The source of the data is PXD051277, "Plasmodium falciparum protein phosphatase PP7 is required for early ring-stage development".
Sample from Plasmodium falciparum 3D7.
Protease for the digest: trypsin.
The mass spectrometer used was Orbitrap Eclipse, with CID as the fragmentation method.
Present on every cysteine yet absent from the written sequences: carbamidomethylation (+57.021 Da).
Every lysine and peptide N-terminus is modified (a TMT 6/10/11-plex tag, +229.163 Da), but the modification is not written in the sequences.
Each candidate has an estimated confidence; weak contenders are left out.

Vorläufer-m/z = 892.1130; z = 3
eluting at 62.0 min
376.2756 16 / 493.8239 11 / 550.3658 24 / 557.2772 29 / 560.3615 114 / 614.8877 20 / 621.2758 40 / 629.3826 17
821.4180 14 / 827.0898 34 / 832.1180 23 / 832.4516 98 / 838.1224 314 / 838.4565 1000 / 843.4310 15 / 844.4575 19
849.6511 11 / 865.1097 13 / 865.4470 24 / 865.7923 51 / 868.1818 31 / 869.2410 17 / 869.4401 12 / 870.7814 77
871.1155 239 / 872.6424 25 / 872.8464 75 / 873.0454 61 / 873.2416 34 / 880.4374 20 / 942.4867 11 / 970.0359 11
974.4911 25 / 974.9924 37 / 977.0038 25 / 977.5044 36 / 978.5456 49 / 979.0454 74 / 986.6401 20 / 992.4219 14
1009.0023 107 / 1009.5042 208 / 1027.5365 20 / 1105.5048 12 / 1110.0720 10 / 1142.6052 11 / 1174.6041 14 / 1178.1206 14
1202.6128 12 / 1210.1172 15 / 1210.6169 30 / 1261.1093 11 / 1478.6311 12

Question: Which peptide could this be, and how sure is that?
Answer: EM[Oxidation]DNEQINEEIKS[Phospho]PSK [99%]

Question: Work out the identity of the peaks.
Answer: 376.2756 is y1 +K | 560.3615 is y3 +PS | 1027.5365 is y13^2+ | 621.2758 is b3 +EM[Oxidation]D | 992.4219 is b6 +NEQ | 1105.5048 is b7 +I | 974.4911 is b12^2+ | 629.3826 is y4-H3PO4 | 986.6401 is y5-H3PO4 | 493.8239 is y5-H3PO4^2+ | 550.3658 is y6-H3PO4^2+ | 614.8877 is y7-H3PO4^2+ | 978.5456 is y13-H3PO4^2+ | 557.2772 is b3-CH4SO | 1009.0023 is b13-H3PO4^2+ | 870.7814 is parent-CH4SO^3+ | 974.9924 is b12^2+ M+1 | 979.0454 is y13-H3PO4^2+ M+1 | 1009.5042 is b13-H3PO4^2+ M+1

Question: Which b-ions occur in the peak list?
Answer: b3, b6, b7 and b12.

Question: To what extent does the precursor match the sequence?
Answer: Error in ppm: -0.2 (calculated m/z 892.1132).